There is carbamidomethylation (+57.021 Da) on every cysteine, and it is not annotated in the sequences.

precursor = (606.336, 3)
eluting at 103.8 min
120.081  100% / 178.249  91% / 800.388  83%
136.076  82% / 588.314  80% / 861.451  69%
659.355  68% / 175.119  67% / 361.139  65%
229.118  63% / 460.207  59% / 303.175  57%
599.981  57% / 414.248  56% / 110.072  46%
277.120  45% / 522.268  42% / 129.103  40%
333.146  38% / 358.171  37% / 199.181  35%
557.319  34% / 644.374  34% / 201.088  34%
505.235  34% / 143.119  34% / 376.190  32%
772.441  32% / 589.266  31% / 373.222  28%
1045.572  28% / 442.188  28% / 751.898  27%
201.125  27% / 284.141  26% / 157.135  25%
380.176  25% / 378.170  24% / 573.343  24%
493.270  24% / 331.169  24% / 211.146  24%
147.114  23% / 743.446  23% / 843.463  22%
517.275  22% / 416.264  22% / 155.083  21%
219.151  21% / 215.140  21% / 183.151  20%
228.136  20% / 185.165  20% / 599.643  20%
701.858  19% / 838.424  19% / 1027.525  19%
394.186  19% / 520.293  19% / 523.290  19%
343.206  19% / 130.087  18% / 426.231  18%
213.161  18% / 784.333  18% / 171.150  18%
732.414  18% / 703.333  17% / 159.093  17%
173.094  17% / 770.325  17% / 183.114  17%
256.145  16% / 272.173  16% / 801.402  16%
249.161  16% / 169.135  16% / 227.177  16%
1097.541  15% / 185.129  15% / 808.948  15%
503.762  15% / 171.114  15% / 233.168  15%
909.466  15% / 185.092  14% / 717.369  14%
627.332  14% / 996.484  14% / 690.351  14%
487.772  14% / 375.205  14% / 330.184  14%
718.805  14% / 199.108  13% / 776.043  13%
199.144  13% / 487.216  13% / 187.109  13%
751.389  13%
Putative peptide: DHVGIPIELAIAAVDQR, 99%
PTMs: none
Theoretical neutral mass: 1815.9843 Da
Matched intensity: 21%
Neutral mass: 1815.986 Da
Assigned peaks: 175.119 = y1, 303.175 = y2, 517.275 = y4, 588.314 = y5, 659.355 = y6, 330.184 = y6^2+, 772.441 = y7, 843.463 = y8, 522.268 = b5, 732.414 = b7, 861.451 = b8, 487.772 = b9^2+, 1045.572 = b10, 523.290 = b10^2+, 110.072 = Imm-H

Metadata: Derived from Moorella thermoacetica ATCC 39073. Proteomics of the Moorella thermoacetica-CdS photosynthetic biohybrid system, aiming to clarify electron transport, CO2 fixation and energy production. Experimental condition: strain: ATCC 39073. The protein sample was treated with trypsin for digestion. MS instrument: Orbitrap Fusion Lumos | fragmentation: HCD.